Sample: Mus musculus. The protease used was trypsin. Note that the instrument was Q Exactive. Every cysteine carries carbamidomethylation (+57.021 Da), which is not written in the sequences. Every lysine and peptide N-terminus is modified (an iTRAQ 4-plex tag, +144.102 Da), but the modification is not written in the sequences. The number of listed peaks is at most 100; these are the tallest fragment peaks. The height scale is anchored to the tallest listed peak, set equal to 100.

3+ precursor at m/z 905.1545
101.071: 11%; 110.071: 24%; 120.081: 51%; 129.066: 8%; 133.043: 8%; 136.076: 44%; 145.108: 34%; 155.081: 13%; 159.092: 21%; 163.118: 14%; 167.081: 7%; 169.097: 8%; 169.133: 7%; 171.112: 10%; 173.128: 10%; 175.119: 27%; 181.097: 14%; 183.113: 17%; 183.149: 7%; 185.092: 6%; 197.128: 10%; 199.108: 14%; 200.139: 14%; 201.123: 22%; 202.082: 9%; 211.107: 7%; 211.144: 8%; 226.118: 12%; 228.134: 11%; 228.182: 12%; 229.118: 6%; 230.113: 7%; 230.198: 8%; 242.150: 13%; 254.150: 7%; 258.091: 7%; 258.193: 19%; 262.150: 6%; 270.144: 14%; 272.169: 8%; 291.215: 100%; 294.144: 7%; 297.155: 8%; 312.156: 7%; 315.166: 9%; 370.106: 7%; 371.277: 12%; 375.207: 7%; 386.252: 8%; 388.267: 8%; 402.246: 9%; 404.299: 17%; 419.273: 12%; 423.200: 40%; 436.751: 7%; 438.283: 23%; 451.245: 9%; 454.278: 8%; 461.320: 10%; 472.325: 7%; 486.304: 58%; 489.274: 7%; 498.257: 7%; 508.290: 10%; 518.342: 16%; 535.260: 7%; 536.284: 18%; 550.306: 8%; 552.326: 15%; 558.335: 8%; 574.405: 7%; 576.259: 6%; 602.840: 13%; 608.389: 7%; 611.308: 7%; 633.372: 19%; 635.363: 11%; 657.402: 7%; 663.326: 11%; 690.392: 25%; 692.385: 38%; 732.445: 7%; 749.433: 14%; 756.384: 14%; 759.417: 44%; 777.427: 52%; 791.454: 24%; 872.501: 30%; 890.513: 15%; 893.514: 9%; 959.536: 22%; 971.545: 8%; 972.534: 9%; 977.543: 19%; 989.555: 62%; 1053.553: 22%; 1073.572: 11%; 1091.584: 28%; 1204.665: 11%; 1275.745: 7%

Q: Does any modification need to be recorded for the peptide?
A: Yes. To report: oxidation on M19.

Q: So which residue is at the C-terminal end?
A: Lysine, i.e. K.

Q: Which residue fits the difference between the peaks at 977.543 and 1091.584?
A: That is a gap of 114.041, so it matches asparagine (N) (residue mass 114.043).

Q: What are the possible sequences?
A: LLDFGSLSNLQVTQPTVGM[Oxidation]NFK
How sure: firm

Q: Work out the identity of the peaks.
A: 101.071 [immonium Q]; 120.081 [immonium F]; 145.108 [whole tag]; 230.198 [a1]; 258.193 [b1]; 291.215 [y1]; 297.155 [int. LSN-H2O]; 315.166 [int. LSN]; 371.277 [b2]; 438.283 [y2]; 486.304 [b3]; 552.326 [y3]; 633.372 [b4]; 635.363 [y4-CH4SO]; 690.392 [b5]; 692.385 [y5-CH4SO]; 749.433 [a6]; 756.384 [y5]; 759.417 [b6-H2O]; 777.427 [b6]; 791.454 [y6-CH4SO]; 872.501 [b7-H2O]; 890.513 [b7]; 959.536 [b8-H2O]; 977.543 [b8]; 989.555 [y8-CH4SO]; 1053.553 [y8]; 1073.572 [b9-H2O]; 1091.584 [b9]; 1204.665 [b10]

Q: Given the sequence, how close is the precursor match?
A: The calculated m/z equals 905.1540; accordingly, the error equals +0.6 ppm.